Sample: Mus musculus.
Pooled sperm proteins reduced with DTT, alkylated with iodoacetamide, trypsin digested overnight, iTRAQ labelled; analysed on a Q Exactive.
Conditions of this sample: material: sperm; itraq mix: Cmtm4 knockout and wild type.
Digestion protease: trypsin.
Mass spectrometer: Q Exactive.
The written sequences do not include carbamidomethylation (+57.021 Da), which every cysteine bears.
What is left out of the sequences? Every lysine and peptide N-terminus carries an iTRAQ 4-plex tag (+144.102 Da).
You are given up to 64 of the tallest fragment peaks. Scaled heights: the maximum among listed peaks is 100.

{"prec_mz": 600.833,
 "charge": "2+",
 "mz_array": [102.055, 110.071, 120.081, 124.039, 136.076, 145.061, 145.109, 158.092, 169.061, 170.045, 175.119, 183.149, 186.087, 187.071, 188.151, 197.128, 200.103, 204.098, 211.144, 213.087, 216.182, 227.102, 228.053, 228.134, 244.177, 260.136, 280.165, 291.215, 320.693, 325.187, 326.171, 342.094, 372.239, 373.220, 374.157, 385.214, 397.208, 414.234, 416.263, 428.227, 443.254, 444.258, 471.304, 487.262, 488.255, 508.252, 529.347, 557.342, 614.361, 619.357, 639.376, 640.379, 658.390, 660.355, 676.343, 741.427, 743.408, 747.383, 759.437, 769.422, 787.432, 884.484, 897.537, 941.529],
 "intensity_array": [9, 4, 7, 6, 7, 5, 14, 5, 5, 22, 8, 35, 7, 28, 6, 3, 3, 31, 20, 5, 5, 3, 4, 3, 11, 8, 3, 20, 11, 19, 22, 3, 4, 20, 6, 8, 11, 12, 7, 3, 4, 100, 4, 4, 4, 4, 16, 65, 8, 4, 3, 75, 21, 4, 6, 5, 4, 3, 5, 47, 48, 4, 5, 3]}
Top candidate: VEALTEPLNA
Probability correct: 99%
Intensity explained: 72% | Bonds covered: 8 of 9 | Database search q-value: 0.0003 | Source protein: CKLF-like MARVEL transmembrane domain-containing protein 6 (Cmtm6, Q9CZ69) | Location: 174-183 | Observed mass: 1199.651 Da | Order not shown by the fragments: N9-A10
Peak annotations: 444.258 -> b_3, 640.379 -> b_5-H2O, 557.342 -> b_4, 787.432 -> b_6, 769.422 -> b_6-H2O, 183.149 -> PL-CO internal, 204.098 -> y_2, 187.071 -> y_2-NH3, 658.390 -> b_5, 211.144 -> PL internal, 373.220 -> b_2, 325.187 -> PLN internal, 529.347 -> a_4, 145.109 -> intact tag, 414.234 -> y_4, 244.177 -> b_1, 397.208 -> y_4-NH3, 102.055 -> imm. E, 186.087 -> y_2-H2O, 416.263 -> a_3, 216.182 -> a_1, 759.437 -> a_6, 884.484 -> b_7, 228.134 -> LN internal, 227.102 -> EP internal